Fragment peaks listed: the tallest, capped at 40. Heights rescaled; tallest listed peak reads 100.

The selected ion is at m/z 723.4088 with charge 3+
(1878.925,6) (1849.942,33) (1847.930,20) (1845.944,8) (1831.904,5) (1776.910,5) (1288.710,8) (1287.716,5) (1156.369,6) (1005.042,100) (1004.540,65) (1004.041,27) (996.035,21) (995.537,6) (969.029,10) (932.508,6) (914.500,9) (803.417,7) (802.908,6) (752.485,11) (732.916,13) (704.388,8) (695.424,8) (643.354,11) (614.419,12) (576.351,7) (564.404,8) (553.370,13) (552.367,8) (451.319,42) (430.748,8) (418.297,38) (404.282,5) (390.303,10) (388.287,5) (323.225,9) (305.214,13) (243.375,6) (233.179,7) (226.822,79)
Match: [+304.2071]-GNLDRAPWAMTSLK[+304.2071]
ID confidence: 90%
Mods: a TMTpro tag on the N-terminus and a TMTpro tag on K14 | Formula: C84[13C]14H160N22[15N]4O26S | Mass error: -1.1 ppm | Cleavages seen: 6 of 13 | Precursor neutral mass: 2167.205 Da | Residues whose order the peaks leave open: G1-D4, A6-A9, T11-S12
Interpreted peaks: tag ion 305.214, b5^2+ 430.748, y1 451.319, y2 564.404, b9^2+ 643.354, b4 704.388, y10^2+ 732.916, y4 752.485, b12^2+ 802.908, b6-NH3 914.500

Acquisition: For digestion, trypsin was used. Acquired on Orbitrap Fusion Lumos.